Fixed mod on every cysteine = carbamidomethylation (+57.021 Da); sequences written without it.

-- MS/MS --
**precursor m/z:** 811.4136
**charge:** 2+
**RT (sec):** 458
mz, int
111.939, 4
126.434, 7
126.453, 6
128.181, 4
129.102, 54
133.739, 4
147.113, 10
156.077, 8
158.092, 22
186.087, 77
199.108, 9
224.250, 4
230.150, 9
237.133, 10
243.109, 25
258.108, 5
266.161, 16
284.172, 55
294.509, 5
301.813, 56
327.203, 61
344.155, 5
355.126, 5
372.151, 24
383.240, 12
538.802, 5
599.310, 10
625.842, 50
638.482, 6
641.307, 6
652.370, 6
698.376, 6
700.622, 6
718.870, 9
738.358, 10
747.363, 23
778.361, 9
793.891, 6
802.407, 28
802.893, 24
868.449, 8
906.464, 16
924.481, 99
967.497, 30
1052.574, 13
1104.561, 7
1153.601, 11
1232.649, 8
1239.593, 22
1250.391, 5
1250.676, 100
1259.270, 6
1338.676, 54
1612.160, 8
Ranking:
* NAGEPTKPEVSEVHK, 99%
Formula: C69H112N20O25
Calculated monoisotopic mass: 1620.8107 Da
Explained intensity: 79%
Cleavages seen: 10 of 14
Protein: PX domain-containing protein (SMACR_01604, A0A8S9A2C1)
Position in protein: 944-958
Measured neutral mass: 1620.813 Da
Order taken from the database: N1-A2, P5-T6, P8-E9, S11-E12
Fragment annotation:
147.113	y1
284.172	y2
383.240	y3
599.310	y5
698.376	y6
924.481	y8
1052.574	y9
1250.676	y11
625.842	y11++
718.870	y13++
186.087	b2
243.109	b3
372.151	b4
1239.593	b12
1338.676	b13
738.358	b14++
129.102	y1-H2O
266.161	y2-H2O
906.464	y8-H2O
1232.649	y11-H2O
355.126	b4-NH3
778.361	b8-NH3
158.092	a2
344.155	a4
802.407	precursor-H2O++
802.893	precursor-NH3++
199.108	int. PT
230.150	int. TK
237.133	int. VH
258.108	int. AGE
327.203	int. PTK
652.370	int. PTKPEV

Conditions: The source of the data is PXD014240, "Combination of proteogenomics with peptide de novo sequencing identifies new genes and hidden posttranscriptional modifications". The analysed material came from Sordaria macrospora. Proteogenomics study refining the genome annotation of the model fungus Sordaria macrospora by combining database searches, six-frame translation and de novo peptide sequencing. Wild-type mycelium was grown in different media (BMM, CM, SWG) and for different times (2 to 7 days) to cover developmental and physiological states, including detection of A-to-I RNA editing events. Proteins were subjected to digestion with trypsin.